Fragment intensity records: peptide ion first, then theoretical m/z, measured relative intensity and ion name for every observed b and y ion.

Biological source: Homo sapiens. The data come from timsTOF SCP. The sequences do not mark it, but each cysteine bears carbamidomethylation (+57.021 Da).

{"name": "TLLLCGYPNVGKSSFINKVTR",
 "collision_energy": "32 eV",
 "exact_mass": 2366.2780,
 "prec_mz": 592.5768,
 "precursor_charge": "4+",
 "ms2": [[773.9387, 100, "y14^2"], [730.4570, 73, "y6"], [215.1390, 69, "b2"], [375.2350, 63, "y3"], [441.3072, 63, "b4"], [668.3908, 62, "y12^2"], [526.2984, 57, "y9^2"], [963.9963, 57, "y17^2"], [725.4122, 56, "y13^2"], [328.2231, 48, "b3"], [1046.5667, 48, "b19^2"], [590.3458, 44, "y10^2"], [617.3729, 44, "y5"], [503.3300, 43, "y4"], [855.4703, 37, "y15^2"], [883.9810, 31, "y16^2"], [875.9634, 30, "b16^2"], [964.5574, 30, "y8"], [618.8566, 29, "y11^2"], [1179.6844, 25, "y10"], [1051.5895, 22, "y9"], [877.5254, 7, "y7"]]}

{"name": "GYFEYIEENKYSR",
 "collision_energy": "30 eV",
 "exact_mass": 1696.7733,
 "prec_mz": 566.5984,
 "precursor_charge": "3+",
 "ms2": [[601.2960, 100, "y9^2"], [665.8173, 81, "y10^2"], [796.3948, 69, "y6"], [925.4374, 63, "y7"], [519.7643, 60, "y8^2"], [1038.5215, 50, "y8"], [553.3093, 49, "y4"], [739.3515, 39, "y11^2"], [425.2143, 36, "y3"], [667.3522, 32, "y5"], [262.1510, 24, "y2"], [334.1797, 17, "y5^2"], [463.2223, 17, "y7^2"], [398.7010, 16, "y6^2"], [497.2031, 16, "b4"], [277.1583, 14, "y4^2"], [368.1605, 13, "b3"], [718.8221, 13, "b11^2"], [1330.6273, 10, "y10"], [762.3381, 8, "b12^2"], [637.2904, 8, "b10^2"], [660.2664, 8, "b5"], [1201.5848, 6, "y9"], [221.0921, 1, "b2"]]}

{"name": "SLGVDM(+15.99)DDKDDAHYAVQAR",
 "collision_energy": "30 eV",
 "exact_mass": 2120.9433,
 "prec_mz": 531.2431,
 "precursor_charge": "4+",
 "ms2": [[544.3202, 100, "y5"], [246.1561, 78, "y2"], [707.3835, 72, "y6"], [874.8752, 60, "b16^2"], [473.2831, 56, "y4"], [357.2133, 39, "b4"], [694.8313, 37, "y12^2"], [844.4424, 37, "y7"]]}

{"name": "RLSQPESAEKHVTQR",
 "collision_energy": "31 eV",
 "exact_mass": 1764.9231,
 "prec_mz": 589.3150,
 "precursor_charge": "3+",
 "ms2": [[485.2831, 100, "b4"], [503.2936, 74, "y4"], [563.7962, 52, "b10^2"], [640.3525, 45, "y5"], [528.2833, 44, "y9^2"], [404.2252, 35, "y3"], [711.3784, 34, "b6"], [798.4105, 32, "b7"], [796.4130, 27, "b14^2"], [998.4902, 27, "b9"], [435.2274, 26, "b8^2"], [357.2245, 26, "b3"], [641.3309, 26, "y11^2"], [303.1775, 23, "y2"], [484.7672, 23, "y8^2"], [1126.5851, 22, "b10"], [384.7274, 22, "y6^2"], [681.8599, 21, "b12^2"], [270.1924, 21, "b2"], [897.4901, 19, "y7"], [320.6799, 18, "y5^2"], [805.4183, 18, "y14^2"], [768.4475, 17, "y6"], [869.4476, 17, "b8"], [968.5272, 5, "y8"]]}

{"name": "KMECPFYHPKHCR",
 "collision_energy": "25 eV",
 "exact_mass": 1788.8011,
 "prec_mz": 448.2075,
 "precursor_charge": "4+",
 "ms2": [[389.1853, 100, "b3"], [621.3035, 90, "y9^2"], [335.1496, 89, "y2"], [697.3563, 89, "y5"], [499.2429, 82, "y7^2"], [300.6554, 79, "y4^2"], [417.7112, 69, "y6^2"], [600.3035, 68, "y4"], [260.1427, 66, "b2"], [834.4152, 63, "y6"], [472.2085, 62, "y3"], [956.4005, 59, "b7"], [349.1818, 58, "y5^2"], [572.7771, 42, "y8^2"], [997.4785, 34, "y7"], [549.2159, 27, "b4"]]}

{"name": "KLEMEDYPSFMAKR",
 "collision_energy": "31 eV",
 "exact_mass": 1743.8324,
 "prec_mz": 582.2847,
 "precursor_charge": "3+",
 "ms2": [[374.2510, 100, "y3"], [739.3920, 95, "y6"], [785.8677, 73, "b13^2"], [505.2915, 70, "y4"], [836.4447, 64, "y7"], [652.3599, 63, "y5"], [622.2924, 54, "y10^2"], [631.3120, 50, "b5"], [1114.5350, 42, "y9"], [502.2694, 41, "b4"], [746.3389, 41, "b6"], [687.8127, 40, "y11^2"], [557.7711, 40, "y9^2"], [418.7260, 38, "y7^2"], [326.6836, 33, "y5^2"], [500.2577, 31, "y8^2"], [303.2139, 30, "y2"], [752.3340, 30, "y12^2"], [371.2289, 28, "b3"], [370.1996, 27, "y6^2"], [909.4022, 18, "b7"], [808.8760, 9, "y13^2"]]}

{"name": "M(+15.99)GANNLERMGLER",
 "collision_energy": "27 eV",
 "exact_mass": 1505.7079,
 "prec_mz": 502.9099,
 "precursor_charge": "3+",
 "ms2": [[502.2713, 100, "y8^2"], [559.2928, 89, "y9^2"], [890.4512, 73, "y7"], [605.3076, 72, "y5"], [651.8328, 68, "y11^2"], [381.2080, 61, "y6^2"], [445.7293, 61, "y7^2"], [616.3142, 60, "y10^2"], [417.2456, 57, "y3"], [474.2671, 49, "y4"], [680.3435, 47, "y12^2"], [390.1442, 24, "b4"]]}

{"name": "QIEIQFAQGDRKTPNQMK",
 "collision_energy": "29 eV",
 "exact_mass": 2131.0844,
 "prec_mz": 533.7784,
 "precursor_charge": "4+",
 "ms2": [[484.2766, 100, "b4"], [687.3513, 81, "y12^2"], [760.8856, 77, "y13^2"], [617.3076, 76, "y5"], [651.8328, 76, "y11^2"], [587.8035, 69, "y10^2"], [278.1533, 66, "y2"], [501.7793, 53, "y8^2"], [423.7287, 51, "y7^2"], [643.8280, 51, "b11^2"], [242.1499, 39, "b2"], [612.3351, 33, "b5"], [758.3994, 31, "b13^2"], [759.4036, 31, "b6"], [559.2928, 29, "y9^2"], [371.1925, 29, "b3"], [945.9781, 29, "y16^2"], [1002.5202, 28, "y17^2"], [863.9472, 23, "b15^2"], [718.3552, 22, "y6"], [1002.5513, 20, "y8"], [309.1574, 19, "y5^2"], [406.2119, 19, "y3"], [1117.5782, 17, "y9"], [881.4568, 14, "y15^2"], [520.2548, 12, "y4"], [824.9149, 11, "y14^2"], [1015.5208, 5, "b9"]]}

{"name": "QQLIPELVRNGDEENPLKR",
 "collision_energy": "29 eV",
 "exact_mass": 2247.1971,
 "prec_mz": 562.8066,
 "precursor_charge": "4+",
 "ms2": [[513.3508, 100, "y4"], [257.1790, 89, "y4^2"], [314.2005, 83, "y5^2"], [303.2139, 74, "y2"], [370.2085, 72, "b3"], [443.2431, 71, "y7^2"], [539.3244, 69, "b9^2"], [770.4155, 69, "y13^2"], [709.3879, 64, "b6"], [416.2980, 52, "y3"], [834.9368, 50, "y14^2"], [883.4632, 49, "y15^2"], [885.4789, 42, "y7"], [664.3393, 34, "y11^2"], [811.4127, 28, "b14^2"], [713.8735, 19, "y12^2"], [627.3937, 18, "y5"]]}

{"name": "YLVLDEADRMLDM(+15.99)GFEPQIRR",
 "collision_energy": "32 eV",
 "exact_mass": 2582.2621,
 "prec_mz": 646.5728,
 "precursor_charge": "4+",
 "ms2": [[335.2114, 100, "y5^2"], [376.2231, 52, "b3"], [473.2669, 46, "y7^2"], [277.1547, 44, "b2"], [575.2953, 40, "y9^2"], [832.9216, 38, "y13^2"], [444.3041, 30, "y3"], [945.5265, 30, "y7"], [501.7776, 24, "y8^2"], [669.4155, 19, "y5"], [572.3627, 17, "y4"], [1075.5419, 15, "b9"], [798.4581, 9, "y6"]]}

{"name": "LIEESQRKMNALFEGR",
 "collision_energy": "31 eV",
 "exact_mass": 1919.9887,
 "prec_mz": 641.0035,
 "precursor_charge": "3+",
 "ms2": [[783.3963, 100, "y13^2"], [847.9176, 83, "y14^2"], [356.2180, 50, "b3"], [611.3297, 45, "y10^2"], [692.3726, 44, "y6"], [558.2975, 42, "b9^2"], [904.4596, 28, "y15^2"], [227.1754, 27, "b2"], [232.1404, 27, "y2"], [1065.5510, 27, "y9"], [508.2514, 26, "y4"], [621.3355, 26, "y5"], [650.8375, 24, "b11^2"], [718.8750, 21, "y12^2"], [806.4155, 19, "y7"], [361.1830, 16, "y3"], [492.7773, 13, "b8^2"], [856.4523, 11, "b7"], [937.4560, 10, "y8"]]}

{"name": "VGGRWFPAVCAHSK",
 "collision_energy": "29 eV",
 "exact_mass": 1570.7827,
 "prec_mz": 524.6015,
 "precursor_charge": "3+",
 "ms2": [[556.2991, 100, "b5"], [435.2185, 78, "y8^2"], [602.2715, 59, "y5"], [371.2037, 47, "y3"], [234.1448, 44, "y2"], [351.1736, 42, "y6^2"], [601.7924, 42, "y10^2"], [736.8644, 42, "y13^2"], [703.3674, 41, "b6"], [713.3459, 40, "b13^2"], [370.2197, 39, "b4"], [701.3399, 37, "y6"], [871.4573, 36, "b8"], [601.3004, 35, "b11^2"], [565.7819, 33, "b10^2"], [772.3770, 33, "y7"], [301.6394, 32, "y5^2"], [442.2408, 32, "y4"], [869.4298, 30, "y8"], [708.3537, 25, "y12^2"], [436.2323, 23, "b8^2"], [1130.5564, 20, "b10"], [400.7137, 17, "b7^2"]]}

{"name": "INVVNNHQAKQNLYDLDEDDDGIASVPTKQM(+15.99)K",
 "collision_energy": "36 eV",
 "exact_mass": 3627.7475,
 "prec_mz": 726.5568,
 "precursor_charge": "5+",
 "ms2": [[294.1482, 100, "y2"], [503.2735, 96, "y9^2"], [374.7047, 88, "y6^2"], [748.4022, 88, "y6"], [990.5115, 62, "b9"], [422.2068, 54, "y3"], [651.3494, 53, "y5"], [934.5026, 51, "y8"], [760.8667, 50, "y14^2"], [876.4448, 50, "b15^2"], [588.3263, 48, "y11^2"], [327.2027, 45, "b3"], [550.3018, 44, "y4"], [996.9570, 43, "y18^2"], [939.4435, 38, "y17^2"], [1005.5397, 38, "y9"], [396.2116, 37, "b7^2"], [1118.6066, 28, "b10"], [228.1343, 23, "b2"], [847.4706, 9, "y7"]]}

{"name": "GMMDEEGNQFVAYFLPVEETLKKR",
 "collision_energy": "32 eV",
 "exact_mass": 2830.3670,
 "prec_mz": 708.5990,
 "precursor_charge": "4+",
 "ms2": [[550.3271, 100, "y9^2"], [680.4034, 84, "y11^2"], [606.8691, 78, "y10^2"], [797.4536, 66, "y13^2"], [645.4406, 51, "y5"], [435.1367, 48, "b4"], [452.2665, 45, "y7^2"], [846.9878, 43, "y14^2"], [761.9351, 38, "y12^2"], [903.5258, 38, "y7"], [544.3929, 37, "y4"], [920.5220, 35, "y15^2"], [387.7452, 34, "y6^2"], [564.1793, 32, "b5"], [1002.5942, 31, "y8"], [303.2139, 27, "y2"], [1099.6470, 26, "y9"], [1309.5188, 26, "b12"], [693.2219, 25, "b6"], [992.3448, 23, "b9"], [864.2863, 22, "b8"], [1212.7311, 22, "y10"], [431.3089, 20, "y3"], [750.2433, 18, "b7"], [1139.4132, 16, "b10"], [774.4832, 13, "y6"], [320.1097, 11, "b3"]]}